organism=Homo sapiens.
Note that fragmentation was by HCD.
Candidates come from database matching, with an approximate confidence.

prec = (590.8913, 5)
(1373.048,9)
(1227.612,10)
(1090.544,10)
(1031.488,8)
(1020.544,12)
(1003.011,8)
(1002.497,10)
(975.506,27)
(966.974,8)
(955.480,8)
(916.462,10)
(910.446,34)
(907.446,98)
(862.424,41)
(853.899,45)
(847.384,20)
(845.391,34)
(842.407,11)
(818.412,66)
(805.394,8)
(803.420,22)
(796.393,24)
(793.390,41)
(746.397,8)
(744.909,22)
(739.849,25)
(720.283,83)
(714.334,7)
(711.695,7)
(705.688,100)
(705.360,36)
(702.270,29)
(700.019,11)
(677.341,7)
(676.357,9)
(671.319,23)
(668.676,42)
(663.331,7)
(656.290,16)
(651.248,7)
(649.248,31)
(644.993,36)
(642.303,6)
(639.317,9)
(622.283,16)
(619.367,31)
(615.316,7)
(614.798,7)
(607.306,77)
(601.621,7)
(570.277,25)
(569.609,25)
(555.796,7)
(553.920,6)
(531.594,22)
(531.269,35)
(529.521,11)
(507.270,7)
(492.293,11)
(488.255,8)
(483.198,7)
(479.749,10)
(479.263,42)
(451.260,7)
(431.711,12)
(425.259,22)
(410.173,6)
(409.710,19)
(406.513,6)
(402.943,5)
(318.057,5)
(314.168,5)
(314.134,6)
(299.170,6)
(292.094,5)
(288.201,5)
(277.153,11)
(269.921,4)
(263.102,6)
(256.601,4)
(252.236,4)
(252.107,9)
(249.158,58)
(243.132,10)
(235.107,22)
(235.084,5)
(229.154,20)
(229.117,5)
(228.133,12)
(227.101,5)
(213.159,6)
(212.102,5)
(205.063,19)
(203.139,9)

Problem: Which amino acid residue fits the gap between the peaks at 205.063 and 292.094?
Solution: The residue matching the gap of 87.031 is serine (S), residue mass 87.032.

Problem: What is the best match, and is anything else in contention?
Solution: M[Oxidation]GSVEEAVQALIDLHNHDLGENHHLR
Confidence: 0.99
Next best: none found

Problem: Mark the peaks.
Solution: 205.063 is b2, 228.133 is internal VQ, 229.117 is internal VE, 252.107 is internal HN, 288.201 is y2, 292.094 is b3, 299.170 is internal AVQ, 425.259 is y3, 431.711 is y7²⁺, 479.749 is y8-NH3²⁺, 488.255 is y8²⁺, 531.269 is y13³⁺, 569.609 is y14³⁺, 607.306 is y15³⁺, 644.993 is y16³⁺, 649.248 is b6, 656.290 is b7-CH4SO, 668.676 is y17³⁺, 671.319 is y11²⁺, 676.357 is y5, 702.270 is b7-H2O, 720.283 is b7, 739.849 is y12²⁺, 796.393 is y13²⁺, 805.394 is y6, 845.391 is y7-NH3, 853.899 is y14²⁺, 862.424 is y7, 910.446 is y15²⁺, 966.974 is y16²⁺, 975.506 is y8, 1002.497 is y17²⁺, 1090.544 is y9, 1227.612 is y10

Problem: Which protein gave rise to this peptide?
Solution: Polypyrimidine tract-binding protein 1 (PTBP1, P26599), residues 524 to 549.

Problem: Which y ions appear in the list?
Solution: y2, y3, y5, y6, y7, y8, y9, y10, y11, y12, y13, y14, y15, y16 and y17.

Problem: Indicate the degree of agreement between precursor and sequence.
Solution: Calculated m/z 590.8903 implies an error of +1.7 ppm.